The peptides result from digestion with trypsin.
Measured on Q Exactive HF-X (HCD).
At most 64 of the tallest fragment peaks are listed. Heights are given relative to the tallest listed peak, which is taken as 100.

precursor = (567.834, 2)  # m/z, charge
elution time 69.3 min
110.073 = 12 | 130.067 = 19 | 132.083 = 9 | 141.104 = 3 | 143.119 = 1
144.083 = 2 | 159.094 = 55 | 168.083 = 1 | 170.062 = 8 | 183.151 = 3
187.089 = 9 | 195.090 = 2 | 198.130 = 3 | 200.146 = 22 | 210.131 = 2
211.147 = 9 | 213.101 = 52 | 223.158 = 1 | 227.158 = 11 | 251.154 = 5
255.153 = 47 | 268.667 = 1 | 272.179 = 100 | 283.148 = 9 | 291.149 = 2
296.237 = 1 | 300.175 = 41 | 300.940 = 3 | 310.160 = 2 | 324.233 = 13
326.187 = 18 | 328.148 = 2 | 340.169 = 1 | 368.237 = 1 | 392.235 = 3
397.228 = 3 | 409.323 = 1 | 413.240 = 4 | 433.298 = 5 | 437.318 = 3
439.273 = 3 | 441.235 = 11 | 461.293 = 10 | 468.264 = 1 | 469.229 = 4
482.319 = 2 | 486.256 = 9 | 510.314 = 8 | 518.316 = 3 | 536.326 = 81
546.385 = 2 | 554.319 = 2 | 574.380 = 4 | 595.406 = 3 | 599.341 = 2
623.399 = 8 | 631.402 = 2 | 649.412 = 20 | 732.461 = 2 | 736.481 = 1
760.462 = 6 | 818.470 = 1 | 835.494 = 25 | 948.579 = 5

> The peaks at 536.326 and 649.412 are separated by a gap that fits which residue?
The two peaks differ by 113.086; this matches leucine or isoleucine (L/I), residue mass 113.084.

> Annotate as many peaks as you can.
110.07 imm(H), 159.09 imm(W), 183.15 int LP-CO, 195.09 y2-H2O, 211.15 int LP, 213.10 y2, 223.16 int LH-CO, 251.15 int LH, 268.67 y5++, 272.18 a2, 300.18 b2, 324.23 int LPL, 326.19 y3, 397.23 int WLP, 437.32 int LPLL, 439.27 y4, 461.29 int PLLH, 486.26 b3, 510.31 int LWLP, 536.33 y5, 599.34 b4, 649.41 y6, 835.49 y7, 948.58 y8

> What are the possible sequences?
WLWLPLLHG (firm)